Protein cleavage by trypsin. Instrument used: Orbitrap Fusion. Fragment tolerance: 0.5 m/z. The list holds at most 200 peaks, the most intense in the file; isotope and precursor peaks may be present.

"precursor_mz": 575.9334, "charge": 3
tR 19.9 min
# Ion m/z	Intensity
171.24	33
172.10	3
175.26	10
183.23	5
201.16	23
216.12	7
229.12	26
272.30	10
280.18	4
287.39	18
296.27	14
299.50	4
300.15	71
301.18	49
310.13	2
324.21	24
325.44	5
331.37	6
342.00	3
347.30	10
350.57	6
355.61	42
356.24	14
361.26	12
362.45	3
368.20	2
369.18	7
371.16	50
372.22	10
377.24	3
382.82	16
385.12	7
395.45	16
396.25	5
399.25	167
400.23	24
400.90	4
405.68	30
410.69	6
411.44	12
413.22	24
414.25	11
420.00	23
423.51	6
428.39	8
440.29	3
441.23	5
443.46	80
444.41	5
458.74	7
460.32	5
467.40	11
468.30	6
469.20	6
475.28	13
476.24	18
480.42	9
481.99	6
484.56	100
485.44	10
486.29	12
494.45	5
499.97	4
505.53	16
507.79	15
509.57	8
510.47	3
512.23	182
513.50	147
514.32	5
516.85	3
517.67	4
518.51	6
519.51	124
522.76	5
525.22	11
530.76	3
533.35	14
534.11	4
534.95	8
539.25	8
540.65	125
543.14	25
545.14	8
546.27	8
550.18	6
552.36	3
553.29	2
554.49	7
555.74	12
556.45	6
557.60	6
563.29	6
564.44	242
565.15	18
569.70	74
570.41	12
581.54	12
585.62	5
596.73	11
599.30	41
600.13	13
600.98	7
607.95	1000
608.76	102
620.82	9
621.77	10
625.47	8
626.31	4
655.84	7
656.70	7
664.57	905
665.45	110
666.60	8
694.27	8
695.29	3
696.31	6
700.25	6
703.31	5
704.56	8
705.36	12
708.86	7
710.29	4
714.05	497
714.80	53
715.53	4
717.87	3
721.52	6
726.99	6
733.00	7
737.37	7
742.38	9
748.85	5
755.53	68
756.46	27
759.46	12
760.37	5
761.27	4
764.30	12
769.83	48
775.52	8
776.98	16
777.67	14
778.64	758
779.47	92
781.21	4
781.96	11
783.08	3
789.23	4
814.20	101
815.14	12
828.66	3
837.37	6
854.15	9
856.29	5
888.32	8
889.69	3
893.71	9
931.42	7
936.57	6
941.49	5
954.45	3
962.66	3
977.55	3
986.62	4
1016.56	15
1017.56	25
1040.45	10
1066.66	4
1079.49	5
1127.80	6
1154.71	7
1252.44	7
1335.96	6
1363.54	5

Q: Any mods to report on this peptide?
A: Yes, as follows: carbamidomethylation on C7.

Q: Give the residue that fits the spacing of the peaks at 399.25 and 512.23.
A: A difference of 112.98 is observed; it matches leucine or isoleucine (L/I), residue mass 113.08.

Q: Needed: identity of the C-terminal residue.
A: Arginine, written R.

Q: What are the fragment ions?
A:
171.24 b2
300.15 b3
355.61 y6²⁺
399.25 b4
400.23 b4 13C
405.68 y10³⁺
420.00 y7²⁺
443.46 y11³⁺
484.56 y8²⁺
512.23 b5
519.51 y13³⁺
543.14 y14³⁺
564.44 y9²⁺
599.30 b6
600.13 b6 13C
607.95 y10²⁺
664.57 y11²⁺
714.05 y12²⁺
778.64 y13²⁺
814.20 y14²⁺

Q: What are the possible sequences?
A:
- VAEVISC[Carbamidomethyl]EQHPDADR (99%)